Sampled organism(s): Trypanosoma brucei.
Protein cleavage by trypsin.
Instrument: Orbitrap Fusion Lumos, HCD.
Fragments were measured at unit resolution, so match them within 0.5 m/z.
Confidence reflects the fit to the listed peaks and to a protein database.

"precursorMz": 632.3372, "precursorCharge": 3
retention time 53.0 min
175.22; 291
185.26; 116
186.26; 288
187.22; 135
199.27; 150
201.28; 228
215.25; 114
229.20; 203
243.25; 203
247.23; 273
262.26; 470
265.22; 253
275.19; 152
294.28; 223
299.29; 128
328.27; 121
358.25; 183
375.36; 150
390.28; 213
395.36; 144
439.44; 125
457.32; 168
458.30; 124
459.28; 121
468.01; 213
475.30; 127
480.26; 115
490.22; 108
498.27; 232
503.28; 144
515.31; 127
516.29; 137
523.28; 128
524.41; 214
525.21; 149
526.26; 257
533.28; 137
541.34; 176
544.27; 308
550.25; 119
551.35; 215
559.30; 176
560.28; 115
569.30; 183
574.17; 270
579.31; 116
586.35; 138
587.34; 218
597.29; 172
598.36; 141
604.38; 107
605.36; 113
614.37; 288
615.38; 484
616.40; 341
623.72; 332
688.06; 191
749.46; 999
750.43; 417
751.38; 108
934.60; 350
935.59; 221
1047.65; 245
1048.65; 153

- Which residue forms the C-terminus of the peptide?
  It is arginine (R).

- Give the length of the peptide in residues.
  The peptide is 16 residues long.

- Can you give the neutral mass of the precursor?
  A neutral mass of 1893.990 Da follows from (m/z − 1.00728) × 3.

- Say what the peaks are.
    175.22 y1 +R
  551.35 y4 +VNY
  749.46 y6 +PT
  439.44 y7++ +K
  934.60 y8 +G
  468.01 y8++
  1047.65 y9 +L
  524.41 y9++
  623.72 y11++ +VV
  688.06 y12++ +E
  275.19 b2-H2O
  503.28 b4-H2O
  265.22 a2
  375.36 y6++ or b6++
  574.17 y10++ or b10++
  750.43 y6 13C
  935.59 y8 13C
  1048.65 y9 13C

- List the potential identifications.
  {"EYDLEVVLGKPTVNYR": "very strong, 99%"}

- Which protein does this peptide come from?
  Elongation factor G, mitochondrial (Tb10.70.2190, Q38BA0), residues 503 to 518.

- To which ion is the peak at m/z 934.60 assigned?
  mz=934.60; ion=y8; description=the last 8 residues (GKPTVNYR), charge 1+